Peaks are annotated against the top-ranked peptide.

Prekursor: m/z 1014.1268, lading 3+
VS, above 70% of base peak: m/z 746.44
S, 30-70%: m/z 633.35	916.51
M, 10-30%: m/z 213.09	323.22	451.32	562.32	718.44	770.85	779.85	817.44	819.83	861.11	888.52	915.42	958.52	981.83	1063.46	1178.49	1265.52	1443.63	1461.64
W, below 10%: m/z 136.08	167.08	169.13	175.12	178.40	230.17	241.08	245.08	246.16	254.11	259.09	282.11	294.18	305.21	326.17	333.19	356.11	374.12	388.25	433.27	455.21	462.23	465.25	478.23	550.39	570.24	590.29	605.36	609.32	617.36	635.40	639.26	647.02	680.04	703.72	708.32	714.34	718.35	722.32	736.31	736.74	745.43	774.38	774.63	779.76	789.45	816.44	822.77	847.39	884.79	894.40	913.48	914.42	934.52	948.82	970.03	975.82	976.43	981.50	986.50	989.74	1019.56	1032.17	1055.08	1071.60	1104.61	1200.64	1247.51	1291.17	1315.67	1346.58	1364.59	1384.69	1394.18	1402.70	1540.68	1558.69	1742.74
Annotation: 175.12 [y1 +R], 246.16 [y2 +A], 333.19 [y3 +S], 462.23 [y4 +E], 590.29 [y5 +Q], 718.35 [y6 +Q], 847.39 [y7 +E], 976.43 [y8 +E], 1063.46 [y9 +S], 1178.49 [y10 +D], 1265.52 [y11 +S], 1364.59 [y12 +V], 1461.64 [y13 +P], 1558.69 [y14 +P], 779.85 [y14++], 433.27 [b1 +[+304.2071]-Q], 562.32 [b2 +E], 633.35 [b3 +A], 746.44 [b4 +I], 958.52 [b6 +PD], 1071.60 [b7 +L], 1200.64 [b8 +E], 1315.67 [b9 +D], 1247.51 [y11-H2O], 1346.58 [y12-H2O], 1443.63 [y13-H2O], 722.32 [y13-H2O++], 1540.68 [y14-H2O], 770.85 [y14-H2O++], 1742.74 [y16-H3PO4], 1384.69 [b10-H3PO4], 605.36 [a3], 718.44 [a4], 213.09 [int. PD], 241.08 [int. EE-H2O], 245.08 [int. ED], 259.09 [int. EE], 294.18 [int. PPV], 326.17 [int. IPD], 455.21 [int. PDLE], 570.24 [int. PDLED], 305.21 [tag ion]
Peptide call: [+304.2071]-QEAIPDLEDS[+79.9663]PPVSDSEEQQESAR
ID confidence: 0.90
Lower-ranked matches: [+304.2071]-QEAIPDLEDSPPVS[+79.9663]DSEEQQESAR (0.10)
The doubt is over which residue is modified.
Chemical formula: C116[13C]7H196N31[15N]2O54P
Explained intensity: 56%
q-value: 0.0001
Source protein: Death-inducer obliterator 1 (DIDO1, Q9BTC0)
Location: 796-819
Observed mass: 3039.359 Da
Order taken from the database: P5-D6

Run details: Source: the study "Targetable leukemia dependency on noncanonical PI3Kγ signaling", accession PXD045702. Source species: Homo sapiens. Digestion protease: trypsin. Peptides were fragmented with HCD and the spectra were recorded on Orbitrap Fusion Lumos.